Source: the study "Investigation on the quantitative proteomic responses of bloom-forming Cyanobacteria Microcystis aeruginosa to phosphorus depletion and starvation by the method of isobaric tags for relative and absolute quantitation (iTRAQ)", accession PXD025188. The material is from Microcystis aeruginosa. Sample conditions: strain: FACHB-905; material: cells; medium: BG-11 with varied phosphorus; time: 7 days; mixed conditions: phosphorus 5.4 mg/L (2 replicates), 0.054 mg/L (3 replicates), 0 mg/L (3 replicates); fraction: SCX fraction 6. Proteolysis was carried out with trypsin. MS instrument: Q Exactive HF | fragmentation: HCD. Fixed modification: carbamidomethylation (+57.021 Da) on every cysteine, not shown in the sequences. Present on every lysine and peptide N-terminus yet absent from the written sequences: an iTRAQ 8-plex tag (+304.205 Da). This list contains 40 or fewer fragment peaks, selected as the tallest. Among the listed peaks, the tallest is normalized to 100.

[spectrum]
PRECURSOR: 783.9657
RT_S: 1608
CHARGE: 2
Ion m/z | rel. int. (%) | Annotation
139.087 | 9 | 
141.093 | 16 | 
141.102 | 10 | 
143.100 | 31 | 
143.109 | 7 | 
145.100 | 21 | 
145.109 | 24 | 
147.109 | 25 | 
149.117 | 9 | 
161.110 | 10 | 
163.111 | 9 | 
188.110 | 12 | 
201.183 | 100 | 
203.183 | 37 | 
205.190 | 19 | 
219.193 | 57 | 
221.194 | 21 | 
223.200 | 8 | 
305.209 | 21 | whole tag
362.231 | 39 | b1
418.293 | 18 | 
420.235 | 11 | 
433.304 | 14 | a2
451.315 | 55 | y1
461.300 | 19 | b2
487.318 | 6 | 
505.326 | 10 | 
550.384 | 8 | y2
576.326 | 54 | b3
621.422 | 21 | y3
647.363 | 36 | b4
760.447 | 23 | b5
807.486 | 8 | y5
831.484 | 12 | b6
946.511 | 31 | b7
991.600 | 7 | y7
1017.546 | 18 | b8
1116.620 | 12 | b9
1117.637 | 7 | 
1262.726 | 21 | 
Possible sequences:
* GVN[+0.9840]ALADAVK 0.99
PTMs: deamidation on N3
Molecular formula: C55[13C]14H119N17[15N]2O21
Calculated monoisotopic mass: 1565.9238 Da
Matched intensity: 43%
Backbone bonds with an ion: 9 of 9
Source protein: Chaperonin GroEL (groEL2, B0JMZ9)
Position in protein: 18-27
Observed mass: 1565.917 Da